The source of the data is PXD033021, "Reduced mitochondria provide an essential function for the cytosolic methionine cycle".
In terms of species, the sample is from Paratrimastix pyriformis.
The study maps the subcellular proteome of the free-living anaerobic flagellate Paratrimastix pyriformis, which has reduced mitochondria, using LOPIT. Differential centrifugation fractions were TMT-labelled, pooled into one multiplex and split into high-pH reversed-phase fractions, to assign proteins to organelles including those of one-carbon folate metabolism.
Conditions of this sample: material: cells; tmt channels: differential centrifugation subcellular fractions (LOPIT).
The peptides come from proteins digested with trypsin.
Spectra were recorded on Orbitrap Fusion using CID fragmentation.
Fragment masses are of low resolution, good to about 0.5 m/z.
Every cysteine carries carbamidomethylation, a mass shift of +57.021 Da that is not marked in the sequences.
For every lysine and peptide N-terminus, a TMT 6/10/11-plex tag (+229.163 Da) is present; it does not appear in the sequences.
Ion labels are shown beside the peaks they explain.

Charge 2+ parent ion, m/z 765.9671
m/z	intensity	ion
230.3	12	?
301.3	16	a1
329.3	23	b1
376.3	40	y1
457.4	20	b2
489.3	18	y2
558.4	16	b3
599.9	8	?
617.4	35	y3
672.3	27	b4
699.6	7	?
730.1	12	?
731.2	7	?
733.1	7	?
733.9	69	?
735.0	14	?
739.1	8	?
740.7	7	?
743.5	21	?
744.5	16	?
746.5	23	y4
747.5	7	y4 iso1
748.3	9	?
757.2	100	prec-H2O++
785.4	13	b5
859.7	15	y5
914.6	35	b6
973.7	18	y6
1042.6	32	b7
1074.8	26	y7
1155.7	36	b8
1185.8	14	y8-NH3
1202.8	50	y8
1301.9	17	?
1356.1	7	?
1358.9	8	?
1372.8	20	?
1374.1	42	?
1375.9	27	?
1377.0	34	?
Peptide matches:
* VQTNLEQIK (0.99)
Modified residues: only the fixed ones
Calculated mass: 1529.9183 Da
Mass error: +0.9 ppm
Matched intensity: 61%
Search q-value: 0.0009
Species: Paratrimastix pyriformis
Order not shown by the fragments: none